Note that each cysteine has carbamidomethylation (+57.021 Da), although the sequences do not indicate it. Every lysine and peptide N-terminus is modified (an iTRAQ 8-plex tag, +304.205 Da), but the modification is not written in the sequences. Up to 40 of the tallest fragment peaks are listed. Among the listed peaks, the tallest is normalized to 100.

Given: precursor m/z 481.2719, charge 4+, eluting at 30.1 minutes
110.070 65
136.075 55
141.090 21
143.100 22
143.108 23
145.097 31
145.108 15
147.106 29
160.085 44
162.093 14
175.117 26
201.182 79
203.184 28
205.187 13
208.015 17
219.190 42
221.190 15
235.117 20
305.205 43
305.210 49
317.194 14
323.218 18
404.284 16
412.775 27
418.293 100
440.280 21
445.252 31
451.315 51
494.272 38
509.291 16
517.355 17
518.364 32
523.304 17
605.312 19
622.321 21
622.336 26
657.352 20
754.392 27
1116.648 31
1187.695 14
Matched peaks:
  175.117 y(1)
  494.272 y(4)
  622.336 y(5)
  412.775 b(2)^2+
  1116.648 b(4)
  1187.695 b(5)
  605.312 y(5)-NH3
  136.075 Y immonium
  305.210 intact tag
Top hit: SKYEALQTFAR (prob. 0.90)
Mods: only the fixed ones
Theoretical neutral mass: 1921.0883 Da
Precursor error: -15.5 ppm
Bond coverage: 6 of 10
Protein match: Transcription factor MafK (Mafk, Q61827)
Position in protein: 109-119
Measured neutral mass: 1921.058 Da

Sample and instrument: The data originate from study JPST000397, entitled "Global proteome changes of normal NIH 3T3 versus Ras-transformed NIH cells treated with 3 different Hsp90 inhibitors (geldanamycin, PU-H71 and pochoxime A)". Sample species: Mus musculus. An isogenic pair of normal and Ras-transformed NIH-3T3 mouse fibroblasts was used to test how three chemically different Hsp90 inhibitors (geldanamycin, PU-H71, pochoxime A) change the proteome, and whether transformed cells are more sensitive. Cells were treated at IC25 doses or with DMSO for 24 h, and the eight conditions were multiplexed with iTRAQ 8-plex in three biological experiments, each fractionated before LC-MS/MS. Proteins were proteolysed with trypsin. The instrument in this experiment was TripleTOF 5600.